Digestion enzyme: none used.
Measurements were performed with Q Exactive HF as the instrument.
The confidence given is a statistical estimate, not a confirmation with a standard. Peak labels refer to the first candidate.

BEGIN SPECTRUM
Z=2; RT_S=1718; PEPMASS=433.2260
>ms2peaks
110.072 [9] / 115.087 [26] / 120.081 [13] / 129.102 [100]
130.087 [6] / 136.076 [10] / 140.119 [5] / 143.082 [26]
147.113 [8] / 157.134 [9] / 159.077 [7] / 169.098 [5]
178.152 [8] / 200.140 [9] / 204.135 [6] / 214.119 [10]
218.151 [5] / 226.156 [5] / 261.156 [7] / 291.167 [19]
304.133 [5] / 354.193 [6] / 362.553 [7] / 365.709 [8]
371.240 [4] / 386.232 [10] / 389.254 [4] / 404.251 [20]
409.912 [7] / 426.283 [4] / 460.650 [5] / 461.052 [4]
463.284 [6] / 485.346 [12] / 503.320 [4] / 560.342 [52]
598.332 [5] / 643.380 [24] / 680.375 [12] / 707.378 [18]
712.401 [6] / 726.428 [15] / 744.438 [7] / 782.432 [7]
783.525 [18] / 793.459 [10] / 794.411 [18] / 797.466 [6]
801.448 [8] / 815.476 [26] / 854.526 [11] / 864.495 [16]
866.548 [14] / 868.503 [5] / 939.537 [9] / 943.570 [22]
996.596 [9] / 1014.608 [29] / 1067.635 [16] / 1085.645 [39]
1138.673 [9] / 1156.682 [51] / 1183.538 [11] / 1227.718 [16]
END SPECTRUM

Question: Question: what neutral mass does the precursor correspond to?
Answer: 864.437 Da. Working: subtract the proton mass 1.00728 from the m/z, then multiply by 2.

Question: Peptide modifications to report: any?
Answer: Yes. Modification entry: oxidation on M3.

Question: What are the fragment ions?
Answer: {"y1-18": 129.102, "y6": 560.342, "y7-64": 643.380, "y4": 404.251, "y3": 291.167, "y8": 794.411, "y7": 707.378, "y1": 147.113, "b2": 159.077, "y2": 204.135, "y1-17": 130.087, "y7(2+)": 354.193, "y5": 503.320}

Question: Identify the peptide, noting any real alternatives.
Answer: ASM(ox)GVLSGK
Probability correct: 99%

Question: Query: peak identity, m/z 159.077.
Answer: The signal at m/z 159.077 is annotated b2: the first 2 residues (AS), charge 1+.